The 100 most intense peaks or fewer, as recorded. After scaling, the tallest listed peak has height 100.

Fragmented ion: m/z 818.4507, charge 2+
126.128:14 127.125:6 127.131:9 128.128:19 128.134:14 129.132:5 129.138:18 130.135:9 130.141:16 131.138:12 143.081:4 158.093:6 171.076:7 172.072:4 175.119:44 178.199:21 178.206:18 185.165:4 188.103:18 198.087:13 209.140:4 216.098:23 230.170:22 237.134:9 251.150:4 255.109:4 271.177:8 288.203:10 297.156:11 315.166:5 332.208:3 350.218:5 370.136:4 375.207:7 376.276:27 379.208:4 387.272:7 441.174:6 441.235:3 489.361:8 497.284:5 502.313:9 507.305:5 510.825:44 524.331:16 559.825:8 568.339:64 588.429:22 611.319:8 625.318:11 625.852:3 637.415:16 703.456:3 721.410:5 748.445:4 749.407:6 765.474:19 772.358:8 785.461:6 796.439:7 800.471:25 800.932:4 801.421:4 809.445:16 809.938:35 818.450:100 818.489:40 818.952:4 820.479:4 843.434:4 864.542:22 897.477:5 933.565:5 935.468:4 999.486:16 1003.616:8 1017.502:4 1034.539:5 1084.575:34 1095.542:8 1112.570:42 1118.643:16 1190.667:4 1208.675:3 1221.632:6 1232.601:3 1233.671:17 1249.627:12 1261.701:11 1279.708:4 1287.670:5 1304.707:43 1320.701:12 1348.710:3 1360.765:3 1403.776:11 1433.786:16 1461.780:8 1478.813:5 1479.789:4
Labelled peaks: 175.119 [y1] | 288.203 [y2] | 387.272 [y3] | 524.331 [y4] | 637.415 [y5] | 765.474 [y6] | 864.542 [y7] | 510.825 [y8^2+] | 568.339 [y9^2+] | 625.852 [y10^2+] | 216.098 [b2] | 315.166 [b3] | 772.358 [b7] | 999.486 [b9] | 1112.570 [b10] | 1249.627 [b11] | 625.318 [b11^2+] | 1461.780 [b13] | 158.093 [y1-NH3] | 271.177 [y2-NH3] | 507.305 [y4-NH3] | 748.445 [y6-NH3] | 1003.616 [y8-NH3] | 502.313 [y8-NH3^2+] | 1118.643 [y9-NH3] | 559.825 [y9-NH3^2+] | 1233.671 [y10-NH3] | 1304.707 [y11-NH3] | 1403.776 [y12-NH3] | 198.087 [b2-H2O] | 297.156 [b3-H2O] | 1095.542 [b10-NH3] | 1232.601 [b11-NH3] | 188.103 [a2] | 1084.575 [a10] | 1221.632 [a11] | 1433.786 [a13] | 809.445 [precursor-H2O^2+] | 809.938 [precursor-NH3^2+] | 818.450 [precursor^2+] | 209.140 [internal HV-CO] | 237.134 [internal HV] | 251.150 [internal LH] | 350.218 [internal LHV] | 379.208 [internal QLH] | 126.128 [tag reporter] | 127.125 [tag reporter] | 127.131 [tag reporter] | 128.128 [tag reporter] | 128.134 [tag reporter] | 129.132 [tag reporter] | 129.138 [tag reporter] | 130.135 [tag reporter] | 130.141 [tag reporter] | 131.138 [tag reporter] | 818.952 [precursor^2+ iso1]
Putative IDs: {"NTVADDRVQLHVLR": 0.99}
Mass error: +1.0 ppm
Cleavages seen: 12 of 13
Observed mass: 1634.887 Da

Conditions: Source organism: Mus musculus. Experimental condition: run type: fraction series; material: liver; genotype: Hlcs floxed; time: 24 h fasted; tmt mix: eGFP-injected control and iCre-injected Hlcs liver knockout; fraction: 5. Digest: trypsin. Recorded with HCD fragmentation (instrument: Orbitrap Fusion Lumos).